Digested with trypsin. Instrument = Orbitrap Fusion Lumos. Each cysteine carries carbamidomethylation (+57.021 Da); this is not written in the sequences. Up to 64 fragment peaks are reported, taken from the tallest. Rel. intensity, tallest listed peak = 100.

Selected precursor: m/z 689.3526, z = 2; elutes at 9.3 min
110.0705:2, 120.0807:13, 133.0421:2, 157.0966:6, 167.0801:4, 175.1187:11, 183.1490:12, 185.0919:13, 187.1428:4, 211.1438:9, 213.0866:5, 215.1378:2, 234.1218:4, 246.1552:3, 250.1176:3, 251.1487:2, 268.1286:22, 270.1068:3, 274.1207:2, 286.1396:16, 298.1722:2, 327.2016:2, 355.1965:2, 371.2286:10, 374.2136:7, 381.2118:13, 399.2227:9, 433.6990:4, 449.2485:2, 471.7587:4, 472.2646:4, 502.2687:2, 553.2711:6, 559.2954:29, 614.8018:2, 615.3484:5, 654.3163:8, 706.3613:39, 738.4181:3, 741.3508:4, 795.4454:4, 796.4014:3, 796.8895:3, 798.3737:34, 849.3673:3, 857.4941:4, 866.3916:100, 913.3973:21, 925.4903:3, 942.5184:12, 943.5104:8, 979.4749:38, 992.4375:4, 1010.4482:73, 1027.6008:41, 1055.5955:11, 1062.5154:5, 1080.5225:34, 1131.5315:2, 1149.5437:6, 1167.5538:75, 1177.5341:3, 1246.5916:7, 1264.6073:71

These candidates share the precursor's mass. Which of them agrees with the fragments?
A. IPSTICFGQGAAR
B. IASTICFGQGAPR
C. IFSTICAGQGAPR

A fits best. Matching b and y ions: 15 for A, 2 for B and 2 for C.

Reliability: 99%
Peak annotations:
* 175.1187 = y1
* 246.1552 = y2
* 374.2136 = y4
* 502.2687 = y5
* 559.2954 = y6
* 706.3613 = y7
* 866.3916 = y8
* 433.6990 = y8^2
* 979.4749 = y9
* 1080.5225 = y10
* 1167.5538 = y11
* 1264.6073 = y12
* 211.1438 = b2
* 298.1722 = b3
* 399.2227 = b4
* 849.3673 = y8-NH3
* 1062.5154 = y10-H2O
* 1149.5437 = y11-H2O
* 1246.5916 = y12-H2O
* 381.2118 = b4-H2O
* 183.1490 = a2
* 371.2286 = a4
* 157.0966 = internal PS-CO
* 167.0801 = internal PS-H2O
* 185.0919 = internal PS
* 187.1428 = internal TI-CO
* 215.1378 = internal TI
* 268.1286 = internal PST-H2O
* 274.1207 = internal IC
* 286.1396 = internal PST
* 120.0807 = F immonium
* 133.0421 = C(cam) immonium